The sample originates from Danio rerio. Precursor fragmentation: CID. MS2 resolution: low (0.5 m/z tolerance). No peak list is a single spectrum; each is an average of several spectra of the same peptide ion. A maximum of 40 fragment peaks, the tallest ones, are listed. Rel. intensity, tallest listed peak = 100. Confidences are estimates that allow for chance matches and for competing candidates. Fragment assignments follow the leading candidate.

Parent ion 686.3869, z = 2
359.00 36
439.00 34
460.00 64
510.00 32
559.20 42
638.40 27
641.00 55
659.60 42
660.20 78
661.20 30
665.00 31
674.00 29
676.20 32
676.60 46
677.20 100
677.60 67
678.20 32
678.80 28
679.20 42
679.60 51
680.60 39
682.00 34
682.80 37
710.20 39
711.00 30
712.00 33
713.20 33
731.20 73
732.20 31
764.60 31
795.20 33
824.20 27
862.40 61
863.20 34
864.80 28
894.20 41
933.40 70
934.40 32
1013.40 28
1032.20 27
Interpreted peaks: 359.00 [y3] | 460.00 [y4] | 559.20 [y5] | 660.20 [y6] | 731.20 [y7] | 862.40 [y8] | 933.40 [y9] | 1032.20 [y10] | 439.00 [b4] | 510.00 [b5] | 641.00 [b6] | 712.00 [b7] | 1013.40 [b10] | 677.20 [p-H2O^2] | 661.20 [y6 iso1] | 732.20 [y7 iso1] | 934.40 [y9 iso1]
Interpretation: PLEVAMATVTALR - 99%
Elemental formula: C60H106N16O18S
Calculated monoisotopic mass: 1370.7592 Da
Explained intensity: 50%
Protein: Fructose-bisphosphate aldolase B (aldob, Q8JH71)
Location: 246-258
Residues the ladder does not order: P1-E3, A11-R13